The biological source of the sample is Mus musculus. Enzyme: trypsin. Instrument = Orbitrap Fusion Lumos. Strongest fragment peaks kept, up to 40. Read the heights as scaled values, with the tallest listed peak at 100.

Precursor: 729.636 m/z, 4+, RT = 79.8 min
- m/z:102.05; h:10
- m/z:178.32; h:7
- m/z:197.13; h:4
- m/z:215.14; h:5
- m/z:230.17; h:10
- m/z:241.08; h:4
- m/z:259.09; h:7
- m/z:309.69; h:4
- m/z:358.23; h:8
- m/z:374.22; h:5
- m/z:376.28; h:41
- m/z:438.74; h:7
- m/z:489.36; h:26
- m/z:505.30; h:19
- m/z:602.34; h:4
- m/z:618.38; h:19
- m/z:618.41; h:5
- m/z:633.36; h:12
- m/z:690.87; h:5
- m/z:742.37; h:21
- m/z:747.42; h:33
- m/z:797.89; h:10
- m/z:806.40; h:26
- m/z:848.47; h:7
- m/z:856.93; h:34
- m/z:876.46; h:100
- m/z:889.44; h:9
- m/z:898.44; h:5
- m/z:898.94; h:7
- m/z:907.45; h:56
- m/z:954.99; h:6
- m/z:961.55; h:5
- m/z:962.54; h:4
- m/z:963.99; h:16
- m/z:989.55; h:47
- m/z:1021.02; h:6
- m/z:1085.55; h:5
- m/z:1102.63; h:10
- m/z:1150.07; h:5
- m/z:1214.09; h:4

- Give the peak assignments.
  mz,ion
376.28,y1
489.36,y2
618.41,y3
962.54,y6
633.36,y8 2+
690.87,y9 2+
742.37,y10 2+
806.40,y11 2+
856.93,y12 2+
907.45,y13 2+
963.99,y14 2+
358.23,b1
505.30,b2
618.38,b3
747.42,b4
876.46,b5
989.55,b6
1102.63,b7
1021.02,b15 2+
1214.09,b18 2+
797.89,y11-NH3 2+
898.44,y13-H2O 2+
898.94,y13-NH3 2+
954.99,y14-H2O 2+
848.47,a5
961.55,a6
197.13,internal LT-H2O
215.14,internal LT
241.08,internal EE-H2O
259.09,internal EE
102.05,imm E
230.17,cleaved tag

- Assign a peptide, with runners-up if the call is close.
  [TMT6plex]-QFLEELLTTQCDRFSQEEIK[TMT6plex] - 99%

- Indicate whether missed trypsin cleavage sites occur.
  Yes; the enzyme missed 1, after R13.

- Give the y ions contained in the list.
  y1, y2, y3, y6, y8, y9, y10, y11, y12, y13 and y14.

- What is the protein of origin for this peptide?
  Myosin regulatory light chain 11 (Myl11, P97457), residues 118 to 137 (other genes whose proteins hold it: 1).